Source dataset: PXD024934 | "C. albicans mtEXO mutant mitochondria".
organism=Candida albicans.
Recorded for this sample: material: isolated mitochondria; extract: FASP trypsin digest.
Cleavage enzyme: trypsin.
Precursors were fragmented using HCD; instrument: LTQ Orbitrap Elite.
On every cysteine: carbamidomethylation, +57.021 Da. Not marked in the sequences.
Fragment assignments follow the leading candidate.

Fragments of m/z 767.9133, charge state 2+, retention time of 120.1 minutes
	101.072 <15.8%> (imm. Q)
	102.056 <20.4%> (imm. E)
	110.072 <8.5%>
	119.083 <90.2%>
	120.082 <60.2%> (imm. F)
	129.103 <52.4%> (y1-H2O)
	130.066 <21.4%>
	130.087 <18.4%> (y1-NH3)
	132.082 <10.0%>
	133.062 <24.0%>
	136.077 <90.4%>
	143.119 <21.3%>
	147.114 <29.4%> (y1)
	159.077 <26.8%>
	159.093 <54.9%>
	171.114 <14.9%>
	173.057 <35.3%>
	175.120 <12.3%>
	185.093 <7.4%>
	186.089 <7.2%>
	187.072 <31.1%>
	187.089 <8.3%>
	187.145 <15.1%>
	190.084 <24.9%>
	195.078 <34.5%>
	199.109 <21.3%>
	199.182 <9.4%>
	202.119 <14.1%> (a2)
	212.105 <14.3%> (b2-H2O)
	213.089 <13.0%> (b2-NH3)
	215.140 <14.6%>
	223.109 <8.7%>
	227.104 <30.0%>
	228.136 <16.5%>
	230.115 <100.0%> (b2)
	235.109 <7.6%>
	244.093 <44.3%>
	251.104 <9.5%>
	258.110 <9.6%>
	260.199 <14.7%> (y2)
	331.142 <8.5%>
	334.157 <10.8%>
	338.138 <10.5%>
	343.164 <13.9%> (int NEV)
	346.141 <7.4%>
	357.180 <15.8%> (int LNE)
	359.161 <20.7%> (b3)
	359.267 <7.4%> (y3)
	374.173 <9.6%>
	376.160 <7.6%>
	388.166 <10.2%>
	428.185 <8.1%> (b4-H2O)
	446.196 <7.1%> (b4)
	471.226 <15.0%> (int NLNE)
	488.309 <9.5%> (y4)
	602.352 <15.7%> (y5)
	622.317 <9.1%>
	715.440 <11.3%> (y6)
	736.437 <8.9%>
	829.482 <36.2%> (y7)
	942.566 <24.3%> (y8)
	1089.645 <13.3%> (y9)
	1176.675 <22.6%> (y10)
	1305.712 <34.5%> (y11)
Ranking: {"TQESFINLNEVLK": 0.99}
Modified residues: none | Calculated mass: 1533.8039 Da | Source protein: SRPBCC domain-containing protein (CAALFM_C403370CA, A0A1D8PLT3) | Residues: 134-146 | Protein's organism: Candida albicans | Measured neutral mass: 1533.812 Da